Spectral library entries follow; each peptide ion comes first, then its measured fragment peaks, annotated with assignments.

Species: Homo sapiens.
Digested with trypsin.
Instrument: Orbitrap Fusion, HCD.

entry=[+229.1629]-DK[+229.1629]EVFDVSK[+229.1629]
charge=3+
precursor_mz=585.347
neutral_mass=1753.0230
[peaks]
• 120.0800/939 (imm(F))
• 184.1284/722
• 188.1586/1187
• 226.2557/3157
• 226.2882/2393
• 230.1696/10000 (whole tag)
• 232.1726/670
• 330.5174/938
• 337.7314/1085
• 345.1981/1864 (b1)
• 376.2750/3214 (y1)
• 402.2082/923
• 402.2597/1137
• 403.2237/1777
• 416.2506/5081 (b3^2)
• 451.7827/1748
• 463.3039/2249 (y2)
• 490.3598/1020
• 516.3013/1129
• 517.3169/1087
• 539.3146/779 (b5^2)
• 562.3706/3648 (y3)
• 579.3436/1291 (parent-H2O^3)
• 596.8316/8090 (b6^2)
• 646.3693/1044 (b7^2)
• 677.3923/2583 (y4)
• 678.3767/1330
• 679.3705/2234
• 689.8764/1336 (b8^2)
• 705.4253/1291 (y8^2)
• 762.9341/1133
• 765.4911/827
• 767.5106/1049
• 798.4467/2002
• 798.9548/4886
• 799.4510/6131
• 824.4727/2265 (y5)
• 1009.5880/1076
• 1010.5912/3792
• 1011.5955/6188
• 1013.6216/3838
• 1014.6004/2885
• 1035.5304/994
• 1192.6417/1301 (b6)
• 1439.7494/1399
Reliability: almost certain

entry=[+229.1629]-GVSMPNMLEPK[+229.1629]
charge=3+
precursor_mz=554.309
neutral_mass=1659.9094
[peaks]
• 120.0805/2074
• 136.0750/1284
• 146.0595/418
• 159.0906/254
• 167.0806/443
• 174.0545/877
• 175.1191/675
• 209.0932/263
• 212.1022/3567 (int PN)
• 215.1398/351 (int LE-CO)
• 226.2555/1065
• 226.2871/781
• 230.1692/4717 (whole tag)
• 237.1670/2074 (y2^2)
• 243.1327/362 (int LE)
• 248.1794/613
• 275.1398/293
• 287.1915/327 (b1)
• 295.1184/268
• 301.2427/418
• 315.2590/265
• 322.1880/1339
• 329.2369/307
• 333.6916/839
• 343.1425/492 (int MPN)
• 343.2534/607
• 358.2658/401 (a2)
• 376.2748/5825 (y1)
• 376.7156/263
• 386.2617/1342 (b2)
• 390.7124/842
• 427.2230/1055
• 433.2965/311
• 444.2984/302
• 445.2984/329 (a3)
• 455.2792/332 (b3-H2O)
• 472.3121/780
• 473.3310/10000 (y2)
• 473.7424/265
• 489.3584/682
• 526.3596/273
• 529.3182/839
• 539.3011/454
• 572.3205/336
• 576.3360/1686 (a4)
• 584.3623/1622 (y3-H2O)
• 586.3186/501 (b4-H2O)
• 602.3699/896 (y3)
• 603.3493/327
• 604.3304/6426 (b4)
• 657.4081/374
• 666.3781/301
• 671.3745/279
• 715.4478/411 (y4)
• 751.4896/273
• 780.4151/304
• 784.4598/353
• 785.4717/776
• 787.4291/830 (a6)
• 815.4255/6265 (b6)
• 918.4767/814 (a7)
• 946.4577/1387 (b7)
• 951.5786/327
• 1321.8253/297
Reliability: almost certain

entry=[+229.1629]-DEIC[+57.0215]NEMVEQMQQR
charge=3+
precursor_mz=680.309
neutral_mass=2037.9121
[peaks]
• 133.0424/4229 (imm(C(cam)))
• 136.0753/678
• 158.0927/862 (y1-NH3)
• 167.0813/667
• 175.1180/4131 (y1)
• 185.0553/601
• 203.1206/1221 (int MV-CO)
• 216.0963/562 (int NE-CO)
• 226.0807/1510 (int NE-H2O)
• 226.2805/1467
• 229.1173/763 (int VE)
• 230.1698/1979 (whole tag)
• 231.1153/541 (int MV)
• 240.0970/1993 (int EQ-H2O)
• 244.0914/2050 (int NE)
• 248.1791/1573
• 258.1070/1114 (int EQ)
• 260.1068/1083 (int QM)
• 275.0800/1359 (int C[+57.0215]N)
• 280.1686/682
• 286.1497/1609 (y2-NH3)
• 294.1654/541
• 303.1765/2030 (y2)
• 345.1931/1387 (b1)
• 357.1752/766 (int VEQ)
• 371.1384/751
• 380.1565/834
• 387.0949/907
• 388.1632/602 (int IC[+57.0215]N)
• 389.1804/530
• 396.1989/732
• 397.1816/744
• 404.1218/751 (int C[+57.0215]NE)
• 414.2079/1073 (y3-NH3)
• 431.2348/2009 (y3)
• 446.2445/1461 (a2)
• 474.2381/10000 (b2)
• 495.7206/2314
• 559.3289/1626 (a3)
• 562.2733/3899 (y4)
• 586.3235/632
• 587.3217/9204 (b3)
• 604.3477/707
• 626.4077/1270
• 656.3428/2549
• 673.3038/1681 (y5-NH3)
• 690.3321/3857 (y5)
• 719.3611/1395 (a4)
• 747.3499/5039 (b4)
• 763.3151/611
• 801.3539/1124
• 802.3477/1158 (y6-NH3)
• 819.3735/7739 (y6)
• 833.4052/1192
• 861.3961/4456 (b5)
• 876.4014/585
• 918.4460/5762 (y7)
• 962.4375/2520 (a6)
• 973.4148/842 (b6-NH3)
• 990.4377/7490 (b6)
• 1014.5698/556
• 1049.4799/2474 (y8)
• 1104.4551/702 (b7-NH3)
• 1121.4719/1654 (b7)
Reliability: almost certain